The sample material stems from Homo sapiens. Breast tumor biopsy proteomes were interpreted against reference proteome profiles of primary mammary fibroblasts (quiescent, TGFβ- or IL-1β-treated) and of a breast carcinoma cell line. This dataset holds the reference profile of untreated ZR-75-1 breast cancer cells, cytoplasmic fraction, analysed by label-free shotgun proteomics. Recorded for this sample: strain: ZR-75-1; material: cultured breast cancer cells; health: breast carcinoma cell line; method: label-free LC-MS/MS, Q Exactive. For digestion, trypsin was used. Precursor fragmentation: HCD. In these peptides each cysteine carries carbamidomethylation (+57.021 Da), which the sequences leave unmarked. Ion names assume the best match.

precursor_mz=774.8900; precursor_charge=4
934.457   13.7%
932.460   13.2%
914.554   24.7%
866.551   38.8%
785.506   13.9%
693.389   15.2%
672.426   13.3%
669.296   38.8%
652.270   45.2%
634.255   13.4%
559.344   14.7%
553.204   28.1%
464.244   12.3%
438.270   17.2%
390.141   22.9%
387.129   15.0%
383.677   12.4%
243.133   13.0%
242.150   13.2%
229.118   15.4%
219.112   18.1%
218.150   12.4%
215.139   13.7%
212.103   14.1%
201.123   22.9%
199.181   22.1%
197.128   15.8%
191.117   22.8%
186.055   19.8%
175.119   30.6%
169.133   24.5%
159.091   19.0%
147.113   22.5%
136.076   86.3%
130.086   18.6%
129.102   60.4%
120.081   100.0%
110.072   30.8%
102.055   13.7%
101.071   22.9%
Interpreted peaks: 147.113 y1 | 218.150 y2 | 559.344 y5 | 672.426 y6 | 785.506 y7 | 914.554 y8 | 129.102 y1-18 | 130.086 y1-17 | 201.123 y2-17 | 212.103 int. PGG | 102.055 immonium E | 110.072 immonium H | 136.076 immonium Y
Best candidate: (ac)-M(ox)ADHYVPVPGGPNNNNYANVELILDIAK - about even
Measured neutral mass: 3095.531 Da